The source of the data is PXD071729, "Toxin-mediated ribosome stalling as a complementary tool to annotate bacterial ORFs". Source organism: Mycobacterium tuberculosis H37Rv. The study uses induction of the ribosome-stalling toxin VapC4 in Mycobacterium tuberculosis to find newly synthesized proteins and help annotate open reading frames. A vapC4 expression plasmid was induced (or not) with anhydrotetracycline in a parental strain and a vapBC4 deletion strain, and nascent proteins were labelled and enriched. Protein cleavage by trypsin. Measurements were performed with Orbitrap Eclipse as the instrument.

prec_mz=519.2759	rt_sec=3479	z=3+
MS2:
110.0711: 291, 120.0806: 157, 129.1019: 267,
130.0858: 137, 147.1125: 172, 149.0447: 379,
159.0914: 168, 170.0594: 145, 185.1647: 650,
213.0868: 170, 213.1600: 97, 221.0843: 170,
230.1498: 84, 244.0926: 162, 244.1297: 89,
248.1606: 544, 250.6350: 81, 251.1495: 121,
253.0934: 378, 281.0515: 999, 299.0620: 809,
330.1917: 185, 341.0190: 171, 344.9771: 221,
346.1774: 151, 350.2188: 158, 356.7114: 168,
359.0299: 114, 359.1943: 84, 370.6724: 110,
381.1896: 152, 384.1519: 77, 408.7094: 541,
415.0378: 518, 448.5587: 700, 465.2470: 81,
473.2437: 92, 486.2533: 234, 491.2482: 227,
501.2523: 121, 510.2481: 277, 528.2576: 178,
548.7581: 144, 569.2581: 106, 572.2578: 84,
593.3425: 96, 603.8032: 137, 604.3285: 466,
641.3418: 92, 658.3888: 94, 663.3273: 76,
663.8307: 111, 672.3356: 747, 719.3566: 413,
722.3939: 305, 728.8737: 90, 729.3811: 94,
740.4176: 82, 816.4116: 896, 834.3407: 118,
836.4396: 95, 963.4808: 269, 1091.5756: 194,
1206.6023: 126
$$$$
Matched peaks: H immonium = 110.0711, F immonium = 120.0806, y1-H2O = 129.1019, y1-NH3 = 130.0858, y1 = 147.1125, a2 = 185.1647, int PD = 213.0868, b2 = 213.1600, y2-H2O = 230.1498, int NE = 244.0926, int DK = 244.1297, y2 = 248.1606, int LH = 251.1495, int HD = 253.0934, b3 = 350.2188, y3-H2O = 359.1943, int HDK = 381.1896, y7++ = 408.7094, y11+++ = 448.5587, b4 = 465.2470, int FPDL = 473.2437, y12+++ = 486.2533, y4 = 491.2482, int HDKF = 528.2576, int PDLNE = 569.2581, b5 = 593.3425, y10++ = 603.8032, y5 = 604.3285, y11-H2O++ = 663.3273, y11-H2O++ isotope = 663.8307, y11++ = 672.3356, y6 = 719.3566, b6-H2O = 722.3939, y12++ = 728.8737, y12++ isotope = 729.3811, b6 = 740.4176, y7 = 816.4116, y8 = 963.4808, y9 = 1091.5756, y10 = 1206.6023
Call: VLHDKFPDLNETK
How sure: 99%
PTMs: none
Mass error: +1.1 ppm
Share of listed intensity explained: 64%
Protein: Elongation factor Tu (tuf, P9WNN1)
Species: Mycobacterium tuberculosis
Observed mass: 1554.806 Da
Order not fixed by the main ion series: N10-E11